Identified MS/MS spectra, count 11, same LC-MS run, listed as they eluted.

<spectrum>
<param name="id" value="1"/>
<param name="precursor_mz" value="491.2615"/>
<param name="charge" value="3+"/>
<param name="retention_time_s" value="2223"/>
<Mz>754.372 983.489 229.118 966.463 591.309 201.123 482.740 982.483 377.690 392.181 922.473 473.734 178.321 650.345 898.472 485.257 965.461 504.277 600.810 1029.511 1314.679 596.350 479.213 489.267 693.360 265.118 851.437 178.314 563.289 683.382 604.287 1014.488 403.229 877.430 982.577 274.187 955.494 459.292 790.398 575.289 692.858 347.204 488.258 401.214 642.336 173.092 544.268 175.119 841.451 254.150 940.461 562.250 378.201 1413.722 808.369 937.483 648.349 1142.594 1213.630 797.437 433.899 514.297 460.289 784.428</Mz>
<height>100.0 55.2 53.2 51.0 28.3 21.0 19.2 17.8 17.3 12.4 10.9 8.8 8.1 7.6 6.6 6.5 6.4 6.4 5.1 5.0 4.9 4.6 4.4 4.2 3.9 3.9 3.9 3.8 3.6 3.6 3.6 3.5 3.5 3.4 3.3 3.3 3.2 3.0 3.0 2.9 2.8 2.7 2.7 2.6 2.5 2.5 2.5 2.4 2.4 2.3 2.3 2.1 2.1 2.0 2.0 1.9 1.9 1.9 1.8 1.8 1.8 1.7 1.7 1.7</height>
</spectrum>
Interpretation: ATVIGHSTGGMLATR
Confidence in the match: fairly high
Lower-ranked matches: ATVLGHSTGGMLATR - very low
These differ only by I and L, which have the same mass.
Calculated monoisotopic mass: 1470.7613 Da
Cleavages seen: 14 of 14
Observed mass: 1470.763 Da
Marked peaks under the best match:
ion	m/z
b2	173.092
y1	175.119
b3-H2O	254.150
y3	347.204
y13+++	433.899
c5	459.292
y4	460.289
precursor-H2O+++	485.257
y11++	544.268
b12++	563.289
c6	596.350
y12++	600.810
z13++	642.336
y6	648.349
y13++	650.345
c7	683.382
z14++	692.858
z14++ 13C	693.360
c8	784.428
z8	790.398
c9	841.451
z9	877.430
c10	898.472
z10	1014.488
c11	1029.511
c12	1142.594
c13	1213.630
c14	1314.679

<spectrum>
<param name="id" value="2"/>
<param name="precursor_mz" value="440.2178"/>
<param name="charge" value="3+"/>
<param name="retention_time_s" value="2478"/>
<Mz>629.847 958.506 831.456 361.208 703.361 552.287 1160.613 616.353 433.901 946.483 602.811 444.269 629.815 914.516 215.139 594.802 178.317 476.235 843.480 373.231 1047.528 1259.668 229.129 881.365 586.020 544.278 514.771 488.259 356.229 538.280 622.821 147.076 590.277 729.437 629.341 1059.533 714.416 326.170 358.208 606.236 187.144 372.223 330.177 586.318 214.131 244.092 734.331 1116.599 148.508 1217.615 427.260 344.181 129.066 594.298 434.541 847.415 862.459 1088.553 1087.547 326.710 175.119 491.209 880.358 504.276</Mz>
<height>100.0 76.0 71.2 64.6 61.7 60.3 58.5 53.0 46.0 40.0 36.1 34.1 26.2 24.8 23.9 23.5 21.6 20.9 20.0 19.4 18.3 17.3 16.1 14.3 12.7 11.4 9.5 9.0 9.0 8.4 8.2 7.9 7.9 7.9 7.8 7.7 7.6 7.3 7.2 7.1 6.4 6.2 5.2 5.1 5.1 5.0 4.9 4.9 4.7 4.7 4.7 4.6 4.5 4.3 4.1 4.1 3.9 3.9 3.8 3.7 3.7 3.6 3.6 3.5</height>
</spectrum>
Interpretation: DQETDKIWGAR
Confidence in the match: fairly high
Lower-ranked matches: n/a
Calculated monoisotopic mass: 1317.6313 Da
Cleavages seen: 7 of 10
Observed mass: 1317.632 Da
Marked peaks:
ion	m/z
y1	175.119
y2-NH3	229.129
b2	244.092
precursor-NH3+++	434.541
c4	491.209
y9++	538.280
z5	586.318
z10++	594.298
c5	606.236
z6	714.416
c6	734.331
c7	847.415
z9	1059.533

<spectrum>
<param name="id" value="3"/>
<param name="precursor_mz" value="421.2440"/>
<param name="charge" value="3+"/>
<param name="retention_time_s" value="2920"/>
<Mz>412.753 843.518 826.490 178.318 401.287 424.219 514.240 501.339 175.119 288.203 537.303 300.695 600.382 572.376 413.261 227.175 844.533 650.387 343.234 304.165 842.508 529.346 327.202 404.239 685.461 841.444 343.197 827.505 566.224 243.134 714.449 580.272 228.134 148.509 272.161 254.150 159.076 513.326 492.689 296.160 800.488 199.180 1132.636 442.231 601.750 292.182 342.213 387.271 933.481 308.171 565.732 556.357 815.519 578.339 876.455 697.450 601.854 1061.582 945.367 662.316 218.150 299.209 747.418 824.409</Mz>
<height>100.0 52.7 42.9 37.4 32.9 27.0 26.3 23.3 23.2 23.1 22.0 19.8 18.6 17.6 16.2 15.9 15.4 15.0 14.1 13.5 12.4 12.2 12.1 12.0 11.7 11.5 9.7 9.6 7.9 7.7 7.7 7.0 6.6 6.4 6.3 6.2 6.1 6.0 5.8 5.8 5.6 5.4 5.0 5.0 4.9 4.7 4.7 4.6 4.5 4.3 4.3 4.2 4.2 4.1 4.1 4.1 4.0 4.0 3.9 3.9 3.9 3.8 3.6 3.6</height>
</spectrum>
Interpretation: IAKGEAFDVLAK
Confidence in the match: fairly high
Lower-ranked matches: n/a
Calculated monoisotopic mass: 1260.7078 Da
Cleavages seen: 5 of 11
Observed mass: 1260.710 Da
Marked peaks:
ion	m/z
y2	218.150
c4	387.271
z7	747.418
z8	876.455
z9	933.481
c11	1132.636

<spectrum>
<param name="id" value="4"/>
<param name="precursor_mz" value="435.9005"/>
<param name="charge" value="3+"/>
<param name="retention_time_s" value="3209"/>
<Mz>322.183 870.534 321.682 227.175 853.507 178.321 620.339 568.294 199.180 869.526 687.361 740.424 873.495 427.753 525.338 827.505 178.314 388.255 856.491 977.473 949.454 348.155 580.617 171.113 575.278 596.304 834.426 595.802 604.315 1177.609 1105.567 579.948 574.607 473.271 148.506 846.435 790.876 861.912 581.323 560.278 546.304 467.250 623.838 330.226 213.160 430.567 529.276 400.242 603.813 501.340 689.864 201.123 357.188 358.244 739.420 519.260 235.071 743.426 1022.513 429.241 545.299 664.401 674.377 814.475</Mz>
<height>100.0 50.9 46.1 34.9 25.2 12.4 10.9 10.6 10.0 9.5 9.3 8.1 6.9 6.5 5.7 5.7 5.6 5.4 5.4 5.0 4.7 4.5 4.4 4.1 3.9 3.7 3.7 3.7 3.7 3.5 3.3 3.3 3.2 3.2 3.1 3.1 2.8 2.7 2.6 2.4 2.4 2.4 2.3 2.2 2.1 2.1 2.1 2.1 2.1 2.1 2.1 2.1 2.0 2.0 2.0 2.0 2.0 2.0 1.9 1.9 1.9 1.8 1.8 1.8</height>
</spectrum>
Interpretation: VAVADFEPMKAK
Confidence in the match: fairly high
Lower-ranked matches: n/a
Calculated monoisotopic mass: 1304.6799 Da
Cleavages seen: 8 of 11
Observed mass: 1304.680 Da
Marked peaks:
ion	m/z
b2	171.113
y2-NH3	201.123
z3	330.226
c4	358.244
c5	473.271
y10++	568.294
z11++	595.802
z11++ 13C	596.304
y11++	603.813
c6	620.339
z6	687.361
z7	834.426
c8	846.435
z8	949.454
c9	977.473
c10	1105.567

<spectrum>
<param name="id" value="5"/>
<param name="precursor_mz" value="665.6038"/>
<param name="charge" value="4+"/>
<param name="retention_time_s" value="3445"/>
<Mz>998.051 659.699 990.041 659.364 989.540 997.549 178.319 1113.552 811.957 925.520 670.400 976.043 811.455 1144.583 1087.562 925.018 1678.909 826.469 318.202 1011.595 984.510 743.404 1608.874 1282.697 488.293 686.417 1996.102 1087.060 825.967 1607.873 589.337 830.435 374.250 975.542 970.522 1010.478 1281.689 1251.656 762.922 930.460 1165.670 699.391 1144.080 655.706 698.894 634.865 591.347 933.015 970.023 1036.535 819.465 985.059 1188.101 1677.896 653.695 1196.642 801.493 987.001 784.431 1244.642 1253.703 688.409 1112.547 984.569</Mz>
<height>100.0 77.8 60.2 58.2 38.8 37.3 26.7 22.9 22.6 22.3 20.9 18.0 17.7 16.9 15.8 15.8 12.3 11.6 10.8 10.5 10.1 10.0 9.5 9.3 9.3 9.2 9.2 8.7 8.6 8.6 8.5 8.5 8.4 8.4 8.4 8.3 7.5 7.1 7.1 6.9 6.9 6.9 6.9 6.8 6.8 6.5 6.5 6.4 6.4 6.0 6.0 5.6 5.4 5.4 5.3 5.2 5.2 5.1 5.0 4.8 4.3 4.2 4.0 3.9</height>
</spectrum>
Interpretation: RLSNTVLTSHVAGLSPEAAHDTVQR
Confidence in the match: fairly high
Lower-ranked matches: n/a
Calculated monoisotopic mass: 2658.3838 Da
Cleavages seen: 8 of 24
Observed mass: 2658.386 Da
Marked peaks:
ion	m/z
c3	374.250
c4	488.293
c5	589.337
c6	688.409
c7	801.493
c16++	825.967
c16++ 13C	826.469
z18++	930.460
z19++	987.001
z9	1010.478
z20++	1036.535
z21++	1087.060
c21++	1087.562
z22++	1144.080
z22++ 13C	1144.583
c24++	1251.656

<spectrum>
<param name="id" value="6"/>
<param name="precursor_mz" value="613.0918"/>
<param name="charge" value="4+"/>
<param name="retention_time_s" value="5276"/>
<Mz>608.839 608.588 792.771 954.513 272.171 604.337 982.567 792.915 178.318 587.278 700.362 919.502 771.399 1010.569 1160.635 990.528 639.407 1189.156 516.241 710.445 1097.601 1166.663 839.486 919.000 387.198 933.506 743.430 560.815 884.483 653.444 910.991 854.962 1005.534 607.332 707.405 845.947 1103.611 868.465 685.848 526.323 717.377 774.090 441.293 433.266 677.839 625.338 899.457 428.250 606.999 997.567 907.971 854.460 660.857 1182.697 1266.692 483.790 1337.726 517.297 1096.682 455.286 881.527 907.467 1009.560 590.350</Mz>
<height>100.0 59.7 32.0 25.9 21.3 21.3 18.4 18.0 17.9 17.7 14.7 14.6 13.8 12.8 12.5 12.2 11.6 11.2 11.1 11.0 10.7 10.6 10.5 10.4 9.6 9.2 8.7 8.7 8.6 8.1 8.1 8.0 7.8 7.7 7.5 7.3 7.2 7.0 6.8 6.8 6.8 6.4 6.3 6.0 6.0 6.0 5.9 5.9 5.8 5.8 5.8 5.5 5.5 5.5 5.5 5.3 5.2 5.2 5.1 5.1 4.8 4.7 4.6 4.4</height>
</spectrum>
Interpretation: GRPILVGTATIETSEHVSNLLNK
Confidence in the match: high
Lower-ranked matches: n/a
Calculated monoisotopic mass: 2448.3336 Da
Cleavages seen: 11 of 22
Observed mass: 2448.338 Da
Marked peaks:
ion	m/z
internal SNLL	428.250
b9++	433.266
c4	441.293
b10++	483.790
precursor-H2O++++	608.588
precursor-NH3++++	608.839
c6	653.444
z12++	677.839
y12++	685.848
c14++	707.405
c22+++	774.090
z22+++	792.771
y14++	792.915
z17++	899.457
y17++	907.467
y17++ 13C	907.971
c18++	933.506
c19++	990.528
z19++	1005.534
c11	1096.682
c21++	1103.611
c22++	1160.635
Likely co-fragmented peptide: EVLLALAEDPR, 2+, precursor 613.34. Ions: y2 272.171, y3 387.198, b4 455.286, y4 516.241, b5 526.323, y5 587.278, b6 639.407, y6 700.362, b7 710.445, y7 771.399, b8 839.486, y8 884.483, b9 954.513, y9 997.567

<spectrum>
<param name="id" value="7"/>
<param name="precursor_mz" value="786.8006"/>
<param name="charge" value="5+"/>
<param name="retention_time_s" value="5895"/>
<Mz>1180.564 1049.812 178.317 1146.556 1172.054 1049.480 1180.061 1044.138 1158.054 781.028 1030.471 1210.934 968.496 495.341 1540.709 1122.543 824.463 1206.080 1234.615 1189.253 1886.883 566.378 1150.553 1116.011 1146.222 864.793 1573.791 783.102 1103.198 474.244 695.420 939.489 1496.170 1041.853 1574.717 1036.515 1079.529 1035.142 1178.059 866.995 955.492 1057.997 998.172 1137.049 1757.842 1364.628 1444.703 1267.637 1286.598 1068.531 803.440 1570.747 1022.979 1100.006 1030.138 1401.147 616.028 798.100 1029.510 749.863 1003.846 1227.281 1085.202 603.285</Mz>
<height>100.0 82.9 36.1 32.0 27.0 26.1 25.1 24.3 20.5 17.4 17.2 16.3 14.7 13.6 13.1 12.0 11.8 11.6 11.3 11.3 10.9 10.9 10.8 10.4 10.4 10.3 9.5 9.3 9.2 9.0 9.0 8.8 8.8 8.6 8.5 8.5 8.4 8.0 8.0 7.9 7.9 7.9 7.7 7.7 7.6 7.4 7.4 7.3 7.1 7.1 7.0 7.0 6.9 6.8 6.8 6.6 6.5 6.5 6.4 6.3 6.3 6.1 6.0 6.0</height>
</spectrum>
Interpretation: HVIKAEEDELDDEDPFADLRDTSAAAPVAAPKPVAVK
Confidence in the match: fairly high
Lower-ranked matches: n/a
Calculated monoisotopic mass: 3928.9694 Da
Cleavages seen: 14 of 36
Observed mass: 3928.967 Da
Marked peaks:
ion	m/z
c4	495.341
c5	566.378
z19+++	616.028
c6	695.420
c7	824.463
z18++	866.995
c8	939.489
z29+++	998.172
z30+++	1036.515
y30+++	1041.853
c9	1068.531
z31+++	1079.529
c19++	1100.006
z32+++	1122.543
z33+++	1146.222
z33+++ 13C	1146.556
c20++	1178.059
c34+++	1210.934
c35+++	1234.615
c36+++	1267.637
c13	1540.709
b33++	1757.842

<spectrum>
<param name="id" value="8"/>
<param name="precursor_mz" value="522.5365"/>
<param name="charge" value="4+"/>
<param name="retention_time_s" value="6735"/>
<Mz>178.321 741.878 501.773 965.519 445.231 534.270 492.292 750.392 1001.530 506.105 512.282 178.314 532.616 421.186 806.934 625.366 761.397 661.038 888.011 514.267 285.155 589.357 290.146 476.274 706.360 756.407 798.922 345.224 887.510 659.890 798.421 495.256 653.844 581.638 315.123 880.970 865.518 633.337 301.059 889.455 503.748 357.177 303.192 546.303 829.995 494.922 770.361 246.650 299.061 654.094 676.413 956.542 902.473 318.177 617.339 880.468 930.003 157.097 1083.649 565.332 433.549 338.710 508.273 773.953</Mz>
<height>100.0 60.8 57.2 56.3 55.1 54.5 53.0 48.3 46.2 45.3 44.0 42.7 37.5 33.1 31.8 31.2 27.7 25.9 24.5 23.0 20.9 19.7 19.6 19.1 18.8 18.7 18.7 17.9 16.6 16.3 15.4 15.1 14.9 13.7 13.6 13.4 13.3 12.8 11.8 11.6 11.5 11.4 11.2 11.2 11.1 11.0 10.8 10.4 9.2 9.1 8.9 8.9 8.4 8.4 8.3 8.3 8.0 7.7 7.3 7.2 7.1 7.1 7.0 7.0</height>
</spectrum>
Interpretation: C[+57.0215]HDIINHPTLPIALFVAR
Confidence in the match: high
Lower-ranked matches: n/a
Calculated monoisotopic mass: 2086.1146 Da
Cleavages seen: 10 of 17
Observed mass: 2086.117 Da
Marked peaks:
ion	m/z
y4++	246.650
y5++	303.192
c2	315.123
y6++	338.710
y3	345.224
b11+++	433.549
z4	476.274
y4	492.292
b13+++	494.922
b13+++ 13C	495.256
b14+++	532.616
b15+++	581.638
z5	589.357
z12++	659.890
y6	676.413
b12++	706.360
b13++	741.878
c13++	750.392
c6	770.361
b14++	798.421
b14++ 13C	798.922
c14++	806.934
z15++	829.995
c15++	880.468
c15++ 13C	880.970
z16++	887.510
z16++ 13C	888.011
c16++	930.003
c17++	965.519
y10-NH3	1083.649

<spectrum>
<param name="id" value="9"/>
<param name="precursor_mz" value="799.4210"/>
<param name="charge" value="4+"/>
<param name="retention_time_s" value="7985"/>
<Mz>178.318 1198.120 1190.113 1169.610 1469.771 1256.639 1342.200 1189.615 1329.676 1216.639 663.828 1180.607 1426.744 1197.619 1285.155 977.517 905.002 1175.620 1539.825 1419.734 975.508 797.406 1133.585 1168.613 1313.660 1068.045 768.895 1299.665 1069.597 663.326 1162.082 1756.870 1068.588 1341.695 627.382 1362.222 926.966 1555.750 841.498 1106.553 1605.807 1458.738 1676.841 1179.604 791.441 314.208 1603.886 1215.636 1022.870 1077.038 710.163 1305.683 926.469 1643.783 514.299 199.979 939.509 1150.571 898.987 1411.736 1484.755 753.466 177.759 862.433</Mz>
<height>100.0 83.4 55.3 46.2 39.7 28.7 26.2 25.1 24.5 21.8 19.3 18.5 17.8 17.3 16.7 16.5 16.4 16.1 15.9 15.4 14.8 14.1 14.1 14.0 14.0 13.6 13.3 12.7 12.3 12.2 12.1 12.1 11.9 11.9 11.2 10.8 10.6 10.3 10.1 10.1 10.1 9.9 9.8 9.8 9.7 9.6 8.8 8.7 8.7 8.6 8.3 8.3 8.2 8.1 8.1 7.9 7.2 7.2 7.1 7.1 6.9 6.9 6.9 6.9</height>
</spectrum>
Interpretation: LPAGTGIEPVVTC[+57.0215]SHGEVKDFSVLVLDNIK
Confidence in the match: fairly high
Lower-ranked matches: n/a
Calculated monoisotopic mass: 3193.6693 Da
Cleavages seen: 11 of 29
Observed mass: 3193.655 Da
Marked peaks:
ion	m/z
c6	514.299
c7	627.382
c15++	768.895
c16++	797.406
z16++	898.987
c19++	975.508
c21++	1106.553
z23++	1285.155
c25++	1305.683
z24++	1341.695
z24++ 13C	1342.200
c26++	1362.222
c27++	1419.734
z28++	1484.755
z14+H	1603.886

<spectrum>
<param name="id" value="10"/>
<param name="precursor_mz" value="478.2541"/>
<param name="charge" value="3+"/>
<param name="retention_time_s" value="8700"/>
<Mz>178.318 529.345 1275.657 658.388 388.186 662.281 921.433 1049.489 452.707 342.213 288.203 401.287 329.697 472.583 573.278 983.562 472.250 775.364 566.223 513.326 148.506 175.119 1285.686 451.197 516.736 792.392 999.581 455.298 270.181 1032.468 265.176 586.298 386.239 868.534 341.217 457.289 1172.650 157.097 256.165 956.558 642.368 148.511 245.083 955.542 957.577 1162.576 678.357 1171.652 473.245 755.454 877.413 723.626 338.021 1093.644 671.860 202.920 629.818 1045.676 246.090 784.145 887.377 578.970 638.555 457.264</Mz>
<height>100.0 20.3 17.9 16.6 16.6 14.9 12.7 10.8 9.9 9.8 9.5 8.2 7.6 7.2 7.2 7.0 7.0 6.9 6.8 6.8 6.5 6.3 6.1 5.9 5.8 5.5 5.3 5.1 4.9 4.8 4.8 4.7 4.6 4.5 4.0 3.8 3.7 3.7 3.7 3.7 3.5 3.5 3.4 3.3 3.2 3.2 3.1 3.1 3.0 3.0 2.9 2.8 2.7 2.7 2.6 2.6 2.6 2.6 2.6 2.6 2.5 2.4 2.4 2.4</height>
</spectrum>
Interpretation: MNTSDLLEQLLR
Confidence in the match: high
Lower-ranked matches: n/a
Calculated monoisotopic mass: 1431.7392 Da
Cleavages seen: 10 of 11
Observed mass: 1431.740 Da
Marked peaks:
ion	m/z
y1	175.119
b2	246.090
y4++	265.176
y2	288.203
y5++	329.697
y6++	386.239
y3	401.287
c4	451.197
precursor-H2O+++	472.250
precursor-H2O+++ 13C	472.583
z4	513.326
y4	529.345
c5	566.223
z5	642.368
y5	658.388
b6	662.281
z6	755.454
b7	775.364
c7	792.392
z7	868.534
b8-NH3	887.377
c8	921.433
z8	983.562
y8	999.581
b9	1032.468
c9	1049.489
c10	1162.576
z10	1171.652
z10+H	1172.650
c11	1275.657
z11	1285.686

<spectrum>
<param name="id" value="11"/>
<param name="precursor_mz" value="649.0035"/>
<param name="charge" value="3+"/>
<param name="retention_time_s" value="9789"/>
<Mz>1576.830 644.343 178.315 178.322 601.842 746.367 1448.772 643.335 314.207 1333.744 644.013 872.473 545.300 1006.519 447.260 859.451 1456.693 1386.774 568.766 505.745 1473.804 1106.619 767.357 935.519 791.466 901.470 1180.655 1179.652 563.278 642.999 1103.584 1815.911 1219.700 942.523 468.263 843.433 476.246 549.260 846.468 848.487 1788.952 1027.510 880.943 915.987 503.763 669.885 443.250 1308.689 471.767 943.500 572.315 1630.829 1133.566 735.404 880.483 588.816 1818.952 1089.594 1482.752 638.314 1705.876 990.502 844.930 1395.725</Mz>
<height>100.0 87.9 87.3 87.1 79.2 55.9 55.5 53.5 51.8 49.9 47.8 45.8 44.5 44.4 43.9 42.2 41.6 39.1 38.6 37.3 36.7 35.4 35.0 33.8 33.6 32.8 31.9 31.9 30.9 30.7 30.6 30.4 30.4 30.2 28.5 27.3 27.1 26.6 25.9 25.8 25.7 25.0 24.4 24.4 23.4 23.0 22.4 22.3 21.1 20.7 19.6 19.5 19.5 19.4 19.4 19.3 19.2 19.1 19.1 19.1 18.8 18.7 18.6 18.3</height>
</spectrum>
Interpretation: AIDFSSELFSGPTSLVFK
Confidence in the match: high
Lower-ranked matches: n/a
Calculated monoisotopic mass: 1943.9880 Da
Cleavages seen: 10 of 17
Observed mass: 1943.989 Da
Marked peaks:
ion	m/z
internal SLVF	447.260
y9++	468.263
c6	638.314
precursor-H2O+++	642.999
precursor-H2O+++ 13C	643.335
c7	767.357
y7	791.466
y8	848.487
y16++	880.943
y9	935.519
c9	1027.510
z11	1179.652
z11+H	1180.655
z12	1308.689
z13	1395.725
c14	1456.693
z14	1482.752
z15+H	1630.829
c17	1815.911

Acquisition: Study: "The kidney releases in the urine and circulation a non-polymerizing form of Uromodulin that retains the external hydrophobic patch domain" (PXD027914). Sample details: organism: Homo sapiens; method: Orbitrap Fusion Lumos, trypsin digest, EThcD. Proteins were digested with trypsin. Peptide fragmentation: EThcD.